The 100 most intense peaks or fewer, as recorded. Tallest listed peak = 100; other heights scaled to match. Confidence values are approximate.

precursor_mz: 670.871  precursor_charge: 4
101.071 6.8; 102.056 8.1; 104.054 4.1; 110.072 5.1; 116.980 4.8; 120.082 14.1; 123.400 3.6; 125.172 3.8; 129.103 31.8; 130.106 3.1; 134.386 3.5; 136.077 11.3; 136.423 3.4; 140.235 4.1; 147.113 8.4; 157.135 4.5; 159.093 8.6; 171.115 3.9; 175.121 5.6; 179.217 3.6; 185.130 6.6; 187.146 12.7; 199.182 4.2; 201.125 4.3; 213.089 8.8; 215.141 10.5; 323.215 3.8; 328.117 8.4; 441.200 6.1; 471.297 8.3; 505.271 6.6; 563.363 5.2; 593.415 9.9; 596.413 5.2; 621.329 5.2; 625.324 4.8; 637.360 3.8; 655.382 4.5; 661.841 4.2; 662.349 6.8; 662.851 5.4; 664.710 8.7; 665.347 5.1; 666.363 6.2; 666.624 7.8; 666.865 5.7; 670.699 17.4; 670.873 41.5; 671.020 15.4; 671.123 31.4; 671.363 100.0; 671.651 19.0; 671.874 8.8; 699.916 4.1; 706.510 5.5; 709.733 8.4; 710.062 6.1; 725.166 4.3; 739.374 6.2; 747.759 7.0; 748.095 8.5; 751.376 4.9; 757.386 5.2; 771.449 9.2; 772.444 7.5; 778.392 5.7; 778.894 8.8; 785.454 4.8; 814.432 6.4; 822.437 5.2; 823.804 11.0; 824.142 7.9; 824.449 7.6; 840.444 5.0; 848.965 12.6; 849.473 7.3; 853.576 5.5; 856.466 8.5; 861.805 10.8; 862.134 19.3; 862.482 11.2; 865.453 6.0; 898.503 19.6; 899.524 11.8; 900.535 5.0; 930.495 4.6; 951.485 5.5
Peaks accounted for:
  147.11 y1 +K
  471.30 y4 +PLN
  771.45 y7 +DGK
  899.52 y8 +K
  563.36 y10^2 +IL
  655.38 y17^3
  709.73 y18^3 +Y
  861.81 y22^3
  213.09 b2 +PD
  328.12 b3 +D
  441.20 b4 +I
  930.50 b8
  778.39 b13^2
  637.36 b16^3 +ILK
  129.10 y1-H2O
  666.36 parent-H2O^4
  666.62 parent-NH3^4
  670.87 parent^4
  505.27 int. DIIY
  102.06 Imm-E
  136.08 Imm-Y
  159.09 Imm-W
  130.11 y1-H2O iso1
  671.12 parent^4 iso1
  710.06 y18^3 iso1
  778.89 b13^2 iso1
  862.13 y22^3 iso1
  900.54 y8 iso1
Interpretation: PDDIIYGRNPVWEILKDGKPLNK, near certain
Modifications: none | Calculated mass: 2679.4384 Da | Intensity explained: 37% | Cleavages seen: 12 of 22 | Protein: 23S rRNA (Guanosine-2'-O-)-methyltransferase RlmB (DEACI_0724, A0A8S0Y1X7) | Position in protein: 2-24 | Protein's organism: Acididesulfobacillus acetoxydans | Residues whose order the peaks leave open: G7-R8, N9-E13, D17-K19, P20-N22
Probable co-eluting peptide: RIPLLIFKPIPGQEEENATFLEK, charge 4, m/z 671.38; its peaks: b5 593.42, y7 822.44, b7 853.58, y8 951.49

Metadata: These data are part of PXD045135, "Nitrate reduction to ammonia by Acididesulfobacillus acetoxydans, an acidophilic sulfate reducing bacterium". Organism(s): Acididesulfobacillus acetoxydans. The sample: strain: DSM 29876; material: cells; medium: anoxic basal medium with glycerol and yeast extract; time: mid-exponential phase; treatment: nitrate as electron acceptor (20 mM nitrate). Protease for the digest: trypsin. These are HCD spectra acquired on Orbitrap Exploris 480.